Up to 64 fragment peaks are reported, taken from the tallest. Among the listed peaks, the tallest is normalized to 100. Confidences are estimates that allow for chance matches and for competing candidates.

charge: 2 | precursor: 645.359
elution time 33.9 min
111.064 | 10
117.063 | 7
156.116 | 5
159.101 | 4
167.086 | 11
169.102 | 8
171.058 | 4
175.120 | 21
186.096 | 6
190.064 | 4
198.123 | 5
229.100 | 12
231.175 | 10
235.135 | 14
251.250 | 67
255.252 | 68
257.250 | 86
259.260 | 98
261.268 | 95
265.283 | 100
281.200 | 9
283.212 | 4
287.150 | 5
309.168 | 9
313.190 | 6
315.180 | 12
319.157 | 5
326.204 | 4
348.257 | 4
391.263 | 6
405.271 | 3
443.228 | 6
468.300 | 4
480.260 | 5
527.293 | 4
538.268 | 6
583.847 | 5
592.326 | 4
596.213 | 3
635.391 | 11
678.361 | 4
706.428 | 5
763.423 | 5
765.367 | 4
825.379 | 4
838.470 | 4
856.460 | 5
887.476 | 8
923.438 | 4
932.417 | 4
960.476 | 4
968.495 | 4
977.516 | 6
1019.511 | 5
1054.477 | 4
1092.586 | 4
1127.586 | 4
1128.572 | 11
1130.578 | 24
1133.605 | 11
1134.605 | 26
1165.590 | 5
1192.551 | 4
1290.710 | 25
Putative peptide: [TMTpro]-SSGVQPSPAR
Confidence in the match: low
Other contenders: nothing close
Measured neutral mass: 1288.703 Da
Annotation: y1 175.12; y5 527.29; b5 763.42

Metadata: The material is from Cricetulus griseus. Experimental condition: run type: fraction series; strain: CHO-K1 GS; material: cells; extract: tryptic peptides, high pH reversed-phase fraction; fraction: fraction 2. Proteins were cut into peptides with trypsin. Data were collected on timsTOF Pro.